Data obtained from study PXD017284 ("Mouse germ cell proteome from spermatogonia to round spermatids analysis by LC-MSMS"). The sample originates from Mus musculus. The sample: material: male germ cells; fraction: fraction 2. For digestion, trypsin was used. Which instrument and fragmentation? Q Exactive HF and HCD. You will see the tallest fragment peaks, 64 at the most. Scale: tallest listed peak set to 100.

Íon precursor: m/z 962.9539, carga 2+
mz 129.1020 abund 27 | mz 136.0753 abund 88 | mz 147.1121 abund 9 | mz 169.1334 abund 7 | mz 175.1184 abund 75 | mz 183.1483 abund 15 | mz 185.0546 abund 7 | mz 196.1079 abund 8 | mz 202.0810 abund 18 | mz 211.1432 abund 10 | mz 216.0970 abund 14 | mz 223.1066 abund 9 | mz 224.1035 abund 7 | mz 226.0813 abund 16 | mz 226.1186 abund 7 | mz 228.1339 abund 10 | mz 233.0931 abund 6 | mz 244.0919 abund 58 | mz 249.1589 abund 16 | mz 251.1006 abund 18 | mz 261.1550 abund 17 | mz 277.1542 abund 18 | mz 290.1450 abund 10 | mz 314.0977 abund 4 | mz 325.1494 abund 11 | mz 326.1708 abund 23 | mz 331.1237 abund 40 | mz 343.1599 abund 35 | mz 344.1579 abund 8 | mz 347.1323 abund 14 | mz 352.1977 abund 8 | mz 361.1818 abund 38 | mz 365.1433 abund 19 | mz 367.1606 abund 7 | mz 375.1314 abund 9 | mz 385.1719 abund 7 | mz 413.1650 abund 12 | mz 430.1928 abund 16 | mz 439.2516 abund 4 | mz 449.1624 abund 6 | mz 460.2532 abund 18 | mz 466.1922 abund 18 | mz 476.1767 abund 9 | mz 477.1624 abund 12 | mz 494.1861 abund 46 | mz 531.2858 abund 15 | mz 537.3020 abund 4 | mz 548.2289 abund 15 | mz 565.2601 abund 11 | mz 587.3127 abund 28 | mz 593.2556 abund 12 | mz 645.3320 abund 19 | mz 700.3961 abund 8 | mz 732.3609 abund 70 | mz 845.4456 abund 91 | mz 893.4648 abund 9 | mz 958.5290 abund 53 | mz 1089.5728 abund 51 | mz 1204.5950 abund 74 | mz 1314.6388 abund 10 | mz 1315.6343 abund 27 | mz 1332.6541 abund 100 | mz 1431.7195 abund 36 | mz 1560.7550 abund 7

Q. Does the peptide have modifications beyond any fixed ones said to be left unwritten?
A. No modification to report.

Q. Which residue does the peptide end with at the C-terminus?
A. That is arginine (R).

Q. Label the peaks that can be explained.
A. 175.1184: y1, 290.1450: y2, 361.1818: y3, 460.2532: y4, 531.2858: y5, 645.3320: y6, 732.3609: y7, 845.4456: y8, 958.5290: y9, 1089.5728: y10, 1204.5950: y11, 1332.6541: y12, 1431.7195: y13, 1560.7550: y14, 251.1006: b2, 365.1433: b3, 494.1861: b4, 593.2556: b5, 344.1579: y3-NH3, 1314.6388: y12-H2O, 1315.6343: y12-NH3, 233.0931: b2-H2O, 347.1323: b3-H2O, 476.1767: b4-H2O, 477.1624: b4-NH3, 223.1066: a2, 466.1922: a4, 565.2601: a5, 202.0810: int SN, 216.0970: int NE-CO, 226.0813: int NE-H2O, 228.1339: int VQ, 244.0919: int NE, 325.1494: int NEV-H2O, 331.1237: int SNE, 343.1599: int NEV, 375.1314: int QDM, 430.1928: int SNEV, 136.0753: Imm-Y

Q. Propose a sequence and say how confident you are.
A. YSNEVQDMILSNAVADR
Probability: 0.99

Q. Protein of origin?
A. Stalled ribosome sensor GCN1 (Gcn1, E9PVA8), residues 2505 to 2521.

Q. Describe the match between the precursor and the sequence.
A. Calculated m/z: 962.9571; error: -3.3 ppm.

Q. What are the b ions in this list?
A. b2, b3, b4 and b5.

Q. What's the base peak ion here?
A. m/z 1332.6541 is labelled y12, which refers to the last 12 residues (QDMILSNAVADR), charge 1+.